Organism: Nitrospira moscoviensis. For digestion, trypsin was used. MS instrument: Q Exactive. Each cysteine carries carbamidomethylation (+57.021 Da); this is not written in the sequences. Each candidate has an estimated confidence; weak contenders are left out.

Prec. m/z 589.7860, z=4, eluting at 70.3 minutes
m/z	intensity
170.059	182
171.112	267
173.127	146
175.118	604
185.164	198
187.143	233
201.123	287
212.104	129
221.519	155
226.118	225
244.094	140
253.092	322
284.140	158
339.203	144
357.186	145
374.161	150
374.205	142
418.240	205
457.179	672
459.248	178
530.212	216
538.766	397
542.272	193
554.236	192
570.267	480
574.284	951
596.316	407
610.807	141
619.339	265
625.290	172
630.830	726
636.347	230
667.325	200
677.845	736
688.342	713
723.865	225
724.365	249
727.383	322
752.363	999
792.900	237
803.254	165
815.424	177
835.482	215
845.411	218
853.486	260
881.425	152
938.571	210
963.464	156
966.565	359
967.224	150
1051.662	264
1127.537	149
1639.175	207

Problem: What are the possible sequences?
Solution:
1) GFHDIPWGADLAGREDLETTR, confident, 99%

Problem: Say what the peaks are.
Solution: 175.118 y1; 244.094 int GAD; 253.092 int HD; 284.140 int PW; 457.179 b4; 538.766 y9(2+); 542.272 a5; 570.267 b5; 574.284 y10(2+); 619.339 y5; 630.830 y11(2+); 667.325 b6; 688.342 y12(2+); 723.865 y13(2+); 724.365 y13(2+) 13C; 752.363 y14(2+); 845.411 y15(2+); 963.464 b9-H2O

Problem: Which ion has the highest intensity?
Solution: m/z: 752.363 | Ion: y14(2+) | Description: the last 14 residues (GADLAGREDLETTR), charge 2+

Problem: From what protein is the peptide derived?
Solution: Lipoprotein (NITMOv2_0600, A0A0K2G7T7), residues 36 to 56.

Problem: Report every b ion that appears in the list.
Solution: b4, b5 and b6.